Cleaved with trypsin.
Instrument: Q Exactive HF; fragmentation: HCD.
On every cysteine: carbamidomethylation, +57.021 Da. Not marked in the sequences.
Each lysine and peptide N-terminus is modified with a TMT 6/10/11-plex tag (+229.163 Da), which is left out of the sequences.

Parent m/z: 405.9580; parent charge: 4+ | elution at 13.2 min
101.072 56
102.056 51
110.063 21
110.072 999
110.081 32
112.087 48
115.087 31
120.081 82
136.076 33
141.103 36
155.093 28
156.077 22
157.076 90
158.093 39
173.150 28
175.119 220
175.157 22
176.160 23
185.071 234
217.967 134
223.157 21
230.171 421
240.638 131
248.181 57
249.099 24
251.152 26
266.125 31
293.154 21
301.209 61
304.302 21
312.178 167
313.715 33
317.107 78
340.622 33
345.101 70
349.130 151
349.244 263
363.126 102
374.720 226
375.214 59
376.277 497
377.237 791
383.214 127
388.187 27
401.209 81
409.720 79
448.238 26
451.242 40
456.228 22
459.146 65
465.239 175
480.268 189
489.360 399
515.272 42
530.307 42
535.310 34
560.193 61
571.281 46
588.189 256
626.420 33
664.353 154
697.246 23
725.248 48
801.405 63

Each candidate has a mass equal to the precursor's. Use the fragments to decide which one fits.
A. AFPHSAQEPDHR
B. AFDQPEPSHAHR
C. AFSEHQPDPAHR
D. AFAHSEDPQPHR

The peptide is AFSEHQPDPAHR (C).

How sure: 99%
Identified fragments:
* 101.07 = Imm-Q
* 102.06 = Imm-E
* 110.07 = Imm-H
* 112.09 = Imm-R-NH3
* 120.08 = Imm-F
* 158.09 = y1-NH3+
* 175.12 = y1+
* 230.17 = intact tag
* 240.64 = y4++
* 301.21 = b1+
* 312.18 = y2+
* 383.21 = y3+
* 401.21 = b5++
* 456.23 = b6-H2O++
* 465.24 = b6++
* 480.27 = y4+
* 535.31 = b3+
* 571.28 = b8++
* 664.35 = b4+
* 801.41 = b5+